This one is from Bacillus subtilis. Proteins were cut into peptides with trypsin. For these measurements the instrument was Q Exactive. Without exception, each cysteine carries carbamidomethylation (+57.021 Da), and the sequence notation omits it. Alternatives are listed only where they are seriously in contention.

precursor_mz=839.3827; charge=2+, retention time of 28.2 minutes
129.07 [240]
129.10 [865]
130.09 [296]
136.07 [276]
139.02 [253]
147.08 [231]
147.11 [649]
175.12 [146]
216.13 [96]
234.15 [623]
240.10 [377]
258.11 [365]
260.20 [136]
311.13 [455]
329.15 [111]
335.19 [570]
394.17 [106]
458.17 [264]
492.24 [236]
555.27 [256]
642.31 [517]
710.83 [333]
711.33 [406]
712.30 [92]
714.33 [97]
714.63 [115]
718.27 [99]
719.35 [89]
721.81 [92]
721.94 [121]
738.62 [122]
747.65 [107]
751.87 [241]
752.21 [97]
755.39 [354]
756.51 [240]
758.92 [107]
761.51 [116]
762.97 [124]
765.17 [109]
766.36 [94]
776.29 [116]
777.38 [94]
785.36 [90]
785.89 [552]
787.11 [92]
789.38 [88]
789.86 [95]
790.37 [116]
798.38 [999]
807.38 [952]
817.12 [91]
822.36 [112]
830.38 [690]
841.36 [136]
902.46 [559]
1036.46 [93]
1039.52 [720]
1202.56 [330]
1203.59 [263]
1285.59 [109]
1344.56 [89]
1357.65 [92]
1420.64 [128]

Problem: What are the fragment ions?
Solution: 147.11 (y1); 234.15 (y2); 335.19 (y3); 555.27 (y5); 642.31 (y6); 755.39 (y7); 902.46 (y8); 1039.52 (y9); 1202.56 (y10); 1420.64 (y12); 710.83 (y12^2+); 258.11 (b2); 329.15 (b3); 776.29 (b6); 1036.46 (b8); 129.10 (y1-18); 130.09 (y1-17); 216.13 (y2-18); 766.36 (y13-17^2+); 240.10 (b2-18); 311.13 (b3-18); 458.17 (b4-18); 712.30 (b6-64); 807.38 (p-64^2+); 830.38 (p-18^2+); 136.07 (Imm-Y)

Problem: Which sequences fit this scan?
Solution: EQAM[+15.9949]YHFLSGYTSK (confidence 0.99)

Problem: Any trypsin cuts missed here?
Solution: The peptide contains none.

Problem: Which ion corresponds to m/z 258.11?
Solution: m/z 258.11, ion b2, the first 2 residues (EQ), charge 1+.